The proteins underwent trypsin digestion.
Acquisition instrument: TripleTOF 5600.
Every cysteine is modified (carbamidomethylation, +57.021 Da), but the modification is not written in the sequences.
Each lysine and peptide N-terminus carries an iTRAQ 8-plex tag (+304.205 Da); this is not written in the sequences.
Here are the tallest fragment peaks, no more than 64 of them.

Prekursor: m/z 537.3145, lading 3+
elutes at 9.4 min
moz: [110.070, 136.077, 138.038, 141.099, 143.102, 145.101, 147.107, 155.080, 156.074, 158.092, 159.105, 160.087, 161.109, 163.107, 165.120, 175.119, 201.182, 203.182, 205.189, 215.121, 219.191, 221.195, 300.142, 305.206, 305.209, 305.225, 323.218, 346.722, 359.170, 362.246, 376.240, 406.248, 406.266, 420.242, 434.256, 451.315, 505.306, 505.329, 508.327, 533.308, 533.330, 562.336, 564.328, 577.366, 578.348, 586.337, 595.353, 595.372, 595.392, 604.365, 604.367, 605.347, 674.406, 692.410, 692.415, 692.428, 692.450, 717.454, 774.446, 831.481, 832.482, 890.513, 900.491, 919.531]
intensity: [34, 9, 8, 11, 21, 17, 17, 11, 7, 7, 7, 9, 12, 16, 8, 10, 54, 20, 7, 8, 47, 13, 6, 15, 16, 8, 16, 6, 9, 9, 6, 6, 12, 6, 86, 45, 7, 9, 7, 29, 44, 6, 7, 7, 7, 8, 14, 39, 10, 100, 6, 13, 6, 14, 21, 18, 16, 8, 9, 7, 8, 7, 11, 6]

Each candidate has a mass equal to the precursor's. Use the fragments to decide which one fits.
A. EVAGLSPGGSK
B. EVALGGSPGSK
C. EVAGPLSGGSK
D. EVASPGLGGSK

Selected: B, EVALGGSPGSK.

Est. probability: 99%
Fragment matches: 604.365 b3 | 434.256 b1 | 451.315 y1 | 533.330 b2 | 595.372 y3 | 692.428 y4 | 406.266 a1 | 505.329 a2 | 717.454 b4 | 578.348 y3-NH3 | 831.481 b6 | 577.366 y3-H2O | 346.722 y4++ | 674.406 y4-H2O